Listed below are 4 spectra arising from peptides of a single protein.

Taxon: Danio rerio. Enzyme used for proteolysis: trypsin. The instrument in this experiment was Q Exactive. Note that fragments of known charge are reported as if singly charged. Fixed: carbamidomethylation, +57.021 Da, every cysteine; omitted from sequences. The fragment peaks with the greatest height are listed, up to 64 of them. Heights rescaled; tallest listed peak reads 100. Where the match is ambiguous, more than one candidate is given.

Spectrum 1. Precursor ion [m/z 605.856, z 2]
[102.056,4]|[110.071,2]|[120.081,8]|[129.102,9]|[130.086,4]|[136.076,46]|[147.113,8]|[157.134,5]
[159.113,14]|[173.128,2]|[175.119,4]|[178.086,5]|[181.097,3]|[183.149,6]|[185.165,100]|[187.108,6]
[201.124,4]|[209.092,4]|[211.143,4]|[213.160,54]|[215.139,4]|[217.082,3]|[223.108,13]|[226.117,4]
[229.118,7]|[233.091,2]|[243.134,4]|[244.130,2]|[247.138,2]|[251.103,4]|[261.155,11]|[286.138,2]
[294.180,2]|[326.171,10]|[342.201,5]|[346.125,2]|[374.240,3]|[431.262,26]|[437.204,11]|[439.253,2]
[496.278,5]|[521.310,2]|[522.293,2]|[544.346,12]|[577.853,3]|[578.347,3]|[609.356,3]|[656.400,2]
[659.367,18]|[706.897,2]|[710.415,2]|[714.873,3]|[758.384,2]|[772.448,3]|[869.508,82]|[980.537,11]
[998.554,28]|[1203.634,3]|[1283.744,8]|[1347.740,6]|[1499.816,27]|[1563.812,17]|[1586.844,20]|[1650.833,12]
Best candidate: VIEPLDIGINK
How sure: almost certain
Peak labels:
imm. E	102.056
y1-H2O	129.102
y1-NH3	130.086
y1	147.113
int. PL-CO	183.149
a2	185.165
int. LD-CO	201.124
int. PL	211.143
b2	213.160
int. IE-CO	215.139
int. LD	229.118
int. IE	243.134
y2-NH3	244.130
y2	261.155
int. DIG	286.138
int. PLD	326.171
b3	342.201
y3	374.240
y4	431.262
b4	439.253
int. PLDIG	496.278
y5	544.346
int. PLDIGI	609.356
y6	659.367
y7	772.448
y8	869.508
y9-H2O	980.537
y9	998.554

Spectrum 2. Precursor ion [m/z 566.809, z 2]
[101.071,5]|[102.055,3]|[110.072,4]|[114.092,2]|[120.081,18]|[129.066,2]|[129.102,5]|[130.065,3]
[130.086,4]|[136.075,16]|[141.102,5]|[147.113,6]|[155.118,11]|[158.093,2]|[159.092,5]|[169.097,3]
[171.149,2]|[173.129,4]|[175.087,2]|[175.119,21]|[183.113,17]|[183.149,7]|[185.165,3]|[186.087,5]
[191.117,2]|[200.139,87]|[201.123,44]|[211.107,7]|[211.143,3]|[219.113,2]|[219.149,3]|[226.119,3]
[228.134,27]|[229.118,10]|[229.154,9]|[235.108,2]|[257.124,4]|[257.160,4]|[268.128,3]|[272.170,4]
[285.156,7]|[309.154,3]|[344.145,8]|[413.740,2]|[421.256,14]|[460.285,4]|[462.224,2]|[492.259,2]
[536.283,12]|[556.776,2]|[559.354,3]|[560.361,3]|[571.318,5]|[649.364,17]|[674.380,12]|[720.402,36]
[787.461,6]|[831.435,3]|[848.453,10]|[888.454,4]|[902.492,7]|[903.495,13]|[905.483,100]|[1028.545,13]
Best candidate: NLGQAIDFVR
How sure: almost certain
Peak labels:
imm. Q	101.071
imm. F	120.081
y1-NH3	158.093
y1	175.119
int. GQ	186.087
a2	200.139
int. ID-CO	201.123
b2-NH3	211.107
b2	228.134
int. ID	229.118
int. GQA	257.124
a3	257.160
b3-NH3	268.128
b3	285.156
y3	421.256
y4	536.283
y5	649.364
y6	720.402
y7-NH3	831.435
y7	848.453
y8-NH3	888.454
y8	905.483

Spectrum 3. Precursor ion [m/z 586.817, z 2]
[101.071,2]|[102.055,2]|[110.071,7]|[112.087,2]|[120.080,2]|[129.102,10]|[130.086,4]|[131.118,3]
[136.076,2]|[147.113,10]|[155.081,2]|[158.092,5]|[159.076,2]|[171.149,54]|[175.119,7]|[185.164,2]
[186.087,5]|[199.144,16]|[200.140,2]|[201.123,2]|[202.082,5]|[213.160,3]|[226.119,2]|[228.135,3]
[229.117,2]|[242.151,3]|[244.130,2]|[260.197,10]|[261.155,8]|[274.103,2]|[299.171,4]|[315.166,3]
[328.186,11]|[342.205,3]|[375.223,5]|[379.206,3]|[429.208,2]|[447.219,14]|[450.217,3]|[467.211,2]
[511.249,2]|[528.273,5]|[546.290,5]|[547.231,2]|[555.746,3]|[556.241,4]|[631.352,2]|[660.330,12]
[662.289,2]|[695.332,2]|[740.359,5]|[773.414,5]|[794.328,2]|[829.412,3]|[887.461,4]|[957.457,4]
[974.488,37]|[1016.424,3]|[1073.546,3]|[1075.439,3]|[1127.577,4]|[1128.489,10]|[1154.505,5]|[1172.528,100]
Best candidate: VVSNLNVGENK
How sure: almost certain
Peak labels:
imm. E	102.055
y1-H2O	129.102
y1-NH3	130.086
y1	147.113
a2	171.149
b2	199.144
int. NL-CO	200.140
int. SN	202.082
int. NL	228.135
y2-NH3	244.130
y2	261.155
int. SNL	315.166
y4-H2O	429.208
y4	447.219
y5-H2O	528.273
y5	546.290
y6	660.330
y7	773.414
y8	887.461
y9-NH3	957.457
y9	974.488

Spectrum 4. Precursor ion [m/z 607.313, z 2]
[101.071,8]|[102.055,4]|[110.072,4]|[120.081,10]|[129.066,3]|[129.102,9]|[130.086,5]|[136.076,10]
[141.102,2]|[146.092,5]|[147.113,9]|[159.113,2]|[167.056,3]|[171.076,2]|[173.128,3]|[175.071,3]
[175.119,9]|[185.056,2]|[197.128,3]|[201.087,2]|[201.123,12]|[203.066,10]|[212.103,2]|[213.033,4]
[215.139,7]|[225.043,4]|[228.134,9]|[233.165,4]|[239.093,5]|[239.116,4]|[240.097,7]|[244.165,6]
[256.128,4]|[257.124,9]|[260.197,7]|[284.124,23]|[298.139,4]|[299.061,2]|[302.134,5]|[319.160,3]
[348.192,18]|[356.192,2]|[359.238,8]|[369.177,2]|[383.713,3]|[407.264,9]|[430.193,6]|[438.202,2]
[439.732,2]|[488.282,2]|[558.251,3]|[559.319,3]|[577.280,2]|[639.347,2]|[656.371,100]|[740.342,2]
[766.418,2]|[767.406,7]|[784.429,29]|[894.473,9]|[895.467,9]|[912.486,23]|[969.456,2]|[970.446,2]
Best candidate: DSVQQPAEALR
How sure: almost certain
Peak labels:
imm. Q	101.071
imm. E	102.055
a2	175.071
y1	175.119
b2-H2O	185.056
int. AE	201.087
b2	203.066
int. VQ	228.134
int. QQ	257.124
b3-H2O	284.124
int. PAE	298.139
b3	302.134
int. VQQ	356.192
y3	359.238
int. PAEA	369.177
y7-H2O++	383.713
b4	430.193
y4	488.282
b5	558.251
y5	559.319
y6-NH3	639.347
y6	656.371
y7-H2O	766.418
y7-NH3	767.406
y7	784.429
y8-H2O	894.473
y8-NH3	895.467
y8	912.486

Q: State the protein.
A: Uncharacterized protein col6a3 isoform X1 (col6a3, A0AC58GGD6).